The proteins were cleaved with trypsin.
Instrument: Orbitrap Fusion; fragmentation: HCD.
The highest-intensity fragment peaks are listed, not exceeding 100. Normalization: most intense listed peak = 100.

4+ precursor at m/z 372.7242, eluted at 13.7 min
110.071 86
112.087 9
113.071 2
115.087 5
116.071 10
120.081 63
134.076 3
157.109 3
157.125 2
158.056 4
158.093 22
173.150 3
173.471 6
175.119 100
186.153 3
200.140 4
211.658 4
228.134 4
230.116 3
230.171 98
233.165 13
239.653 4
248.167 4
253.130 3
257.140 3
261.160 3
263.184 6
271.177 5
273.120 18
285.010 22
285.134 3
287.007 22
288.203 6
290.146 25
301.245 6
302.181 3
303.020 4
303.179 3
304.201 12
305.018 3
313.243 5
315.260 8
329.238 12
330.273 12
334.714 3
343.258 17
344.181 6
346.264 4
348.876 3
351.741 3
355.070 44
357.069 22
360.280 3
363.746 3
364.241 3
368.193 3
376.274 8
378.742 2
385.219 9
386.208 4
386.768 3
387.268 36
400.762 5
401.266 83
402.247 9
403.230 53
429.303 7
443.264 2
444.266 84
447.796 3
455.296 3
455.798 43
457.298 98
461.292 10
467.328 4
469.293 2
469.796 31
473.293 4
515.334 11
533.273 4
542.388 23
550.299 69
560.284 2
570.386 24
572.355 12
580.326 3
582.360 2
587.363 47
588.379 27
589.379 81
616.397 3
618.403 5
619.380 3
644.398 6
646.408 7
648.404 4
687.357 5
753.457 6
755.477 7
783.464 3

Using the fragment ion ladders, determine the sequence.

The neutral mass of the precursor (m/z 372.7242, 4+) is 1486.868 Da.

y ions: C-terminus first, starting mass water plus a proton (19.018):
y1 175.119: +156.101 = R
y2 290.146: +115.027 = D
y3 403.230: +113.084 = L/I
y4 550.299: +147.069 = F
y5 687.357: +137.058 = H
Delta (MH+ - last y): 800.52 = a gap, not read here

b ions read from the N-terminal end; the starting point is a proton (1.007):
b1 329.238: +328.231 = V with the terminal +229.16
b2 444.266: +115.028 = D

From b 444.266, y 687.357 and the neutral mass: 357.26 = K(+229.16)

(+229.16)-VDK(+229.16)HFIDR, calculated mass 1486.866 Da, is the peptide that was matched. Caveat: nothing in these steps tells L from I.

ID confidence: high
Labelled peaks: 175.12 is y1; 230.17 is intact tag; 110.07 is immonium H; 444.27 is b2; 401.27 is b3²⁺; 550.30 is y4; 120.08 is immonium F; 403.23 is y3; 469.80 is b4²⁺; 290.15 is y2; 158.09 is y1-NH3; 273.12 is y2-NH3; 233.17 is int(FI-CO); 329.24 is b1; 385.22 is y3-H2O; 112.09 is immonium R-NH3; 755.48 is int(K(+229.16)HFI); 344.18 is y5²⁺; 301.25 is a1; 687.36 is y5; 533.27 is y4-NH3; 473.29 is int(DK(+229.16)); 580.33 is y7²⁺; 157.11 is y1-H2O; 257.14 is int(HF-CO); 348.88 is y6³⁺; 285.13 is int(HF); 261.16 is int(FI)